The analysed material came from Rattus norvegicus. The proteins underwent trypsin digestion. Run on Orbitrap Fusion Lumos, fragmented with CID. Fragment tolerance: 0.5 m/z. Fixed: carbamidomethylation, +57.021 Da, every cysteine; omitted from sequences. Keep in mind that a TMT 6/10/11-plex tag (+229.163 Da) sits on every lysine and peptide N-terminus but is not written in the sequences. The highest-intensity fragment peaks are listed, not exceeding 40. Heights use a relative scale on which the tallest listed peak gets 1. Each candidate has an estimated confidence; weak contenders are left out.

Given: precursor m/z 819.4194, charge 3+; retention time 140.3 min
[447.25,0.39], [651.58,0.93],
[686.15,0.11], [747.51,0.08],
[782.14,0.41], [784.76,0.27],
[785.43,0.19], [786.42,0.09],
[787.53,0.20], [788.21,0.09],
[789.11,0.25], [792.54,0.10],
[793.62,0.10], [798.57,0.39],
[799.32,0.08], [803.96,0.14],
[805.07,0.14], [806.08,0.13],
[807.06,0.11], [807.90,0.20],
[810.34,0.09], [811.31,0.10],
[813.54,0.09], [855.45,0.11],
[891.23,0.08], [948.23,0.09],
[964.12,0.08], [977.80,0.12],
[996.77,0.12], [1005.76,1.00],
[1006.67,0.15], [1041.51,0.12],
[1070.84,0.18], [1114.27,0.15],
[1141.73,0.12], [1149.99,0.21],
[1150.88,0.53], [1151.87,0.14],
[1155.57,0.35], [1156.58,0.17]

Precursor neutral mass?
2455.236 Da, calculated as (m/z − 1.00728) × 3.

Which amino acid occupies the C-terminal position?
Lysine, written K.

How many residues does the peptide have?
Peptide length = 18 residues.

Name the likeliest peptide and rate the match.
SSVTFECDLGREVANDAK
Confidence: very strong, 99%

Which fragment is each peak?
447.25 (y2+); 651.58 (y10++); 747.51 (y5+); 789.11 (y12++); 813.54 (prec-H2O+++); 855.45 (b13++); 891.23 (b14++); 948.23 (b15++); 977.80 (y15++); 1005.76 (b16++); 1070.84 (y17++); 1155.57 (b8+); 1156.58 (b8+ M+1)

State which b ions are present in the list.
b8, b13, b14, b15 and b16.

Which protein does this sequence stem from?
Polymeric immunoglobulin receptor (Pigr, P15083), residues 251 to 268.